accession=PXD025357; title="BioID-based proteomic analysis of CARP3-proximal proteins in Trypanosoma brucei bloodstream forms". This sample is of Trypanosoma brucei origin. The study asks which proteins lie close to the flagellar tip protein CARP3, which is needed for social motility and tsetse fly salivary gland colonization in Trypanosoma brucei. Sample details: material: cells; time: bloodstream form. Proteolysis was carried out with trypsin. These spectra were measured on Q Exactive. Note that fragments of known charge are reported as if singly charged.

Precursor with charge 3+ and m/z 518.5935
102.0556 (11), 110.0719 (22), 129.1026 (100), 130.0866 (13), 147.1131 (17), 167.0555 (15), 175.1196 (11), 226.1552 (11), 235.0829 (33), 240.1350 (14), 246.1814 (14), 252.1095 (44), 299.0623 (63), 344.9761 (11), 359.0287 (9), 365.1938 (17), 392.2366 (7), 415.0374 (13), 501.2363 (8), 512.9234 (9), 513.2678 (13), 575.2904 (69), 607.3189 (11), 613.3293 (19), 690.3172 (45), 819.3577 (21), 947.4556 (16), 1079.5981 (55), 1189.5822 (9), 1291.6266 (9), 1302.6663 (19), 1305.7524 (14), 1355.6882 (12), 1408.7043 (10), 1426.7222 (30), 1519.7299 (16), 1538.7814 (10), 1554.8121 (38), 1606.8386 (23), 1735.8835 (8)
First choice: NHLLEKEN(deam)GTQNR [secure]
PTMs: deamidation on N8
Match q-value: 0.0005
Source protein: Uncharacterized protein (Tb09.211.2700, Q38DN4)
Taxon: Trypanosoma brucei
Measured neutral mass: 1552.759 Da
Residues whose order the peaks leave open: N1-H2, L4-E5, G9-N12
Interpreted peaks: 575.2904: y5 | 690.3172: y6 | 252.1095: b2 | 235.0829: b2-17 | 110.0719: immonium H | 819.3577: y7 | 1302.6663: y11 | 365.1938: b3 | 947.4556: y8 | 607.3189: b5 | 102.0556: immonium E | 175.1196: y1 | 1189.5822: y10 | 512.9234: p-17^3+